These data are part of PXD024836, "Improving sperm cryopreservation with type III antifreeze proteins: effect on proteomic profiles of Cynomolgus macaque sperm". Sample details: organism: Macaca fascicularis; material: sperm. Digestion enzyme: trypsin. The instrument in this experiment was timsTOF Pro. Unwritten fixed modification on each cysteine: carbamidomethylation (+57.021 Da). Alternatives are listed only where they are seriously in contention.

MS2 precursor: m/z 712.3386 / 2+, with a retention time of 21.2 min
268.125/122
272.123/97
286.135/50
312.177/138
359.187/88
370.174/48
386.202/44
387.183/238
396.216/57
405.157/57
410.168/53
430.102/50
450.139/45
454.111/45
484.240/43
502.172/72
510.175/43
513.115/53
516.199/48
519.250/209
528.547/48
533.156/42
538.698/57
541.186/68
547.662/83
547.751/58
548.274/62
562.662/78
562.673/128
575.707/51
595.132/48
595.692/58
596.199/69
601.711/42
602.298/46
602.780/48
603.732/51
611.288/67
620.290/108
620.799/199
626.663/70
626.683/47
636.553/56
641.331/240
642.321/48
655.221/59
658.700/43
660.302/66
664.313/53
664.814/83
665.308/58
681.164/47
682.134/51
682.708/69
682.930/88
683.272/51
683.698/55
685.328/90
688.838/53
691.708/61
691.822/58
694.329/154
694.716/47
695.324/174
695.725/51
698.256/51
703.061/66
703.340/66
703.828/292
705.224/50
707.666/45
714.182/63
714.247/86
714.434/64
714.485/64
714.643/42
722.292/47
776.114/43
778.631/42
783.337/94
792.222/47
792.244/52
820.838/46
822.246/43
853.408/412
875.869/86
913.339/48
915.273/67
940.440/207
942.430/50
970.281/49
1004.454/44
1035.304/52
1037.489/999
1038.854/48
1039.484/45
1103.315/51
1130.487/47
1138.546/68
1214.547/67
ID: PSTTPSPDSELHR
Match confidence: very strong, 99%
Elemental formula: C59H94N18O23
Calculated monoisotopic mass: 1422.6739 Da
Mass error: -7.9 ppm
Bonds covered: 7 of 12
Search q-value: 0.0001
Measured neutral mass: 1422.663 Da
Cleavage: one end was not made by the enzyme
Matched peaks:
1037.489	y(9)
853.408	y(7)
703.828	p-NH3²⁺
641.331	y(5)
387.183	b(4)
519.250	y(9)²⁺
940.440	y(8)
312.177	y(2)
268.125	b(3)-H2O
620.290	y(11)²⁺
783.337	b(8)
359.187	a(4)
1138.546	y(10)
611.288	y(11)-H2O²⁺
703.340	p-H2O²⁺
286.135	b(3)
370.174	y(6)-NH3²⁺
484.240	b(5)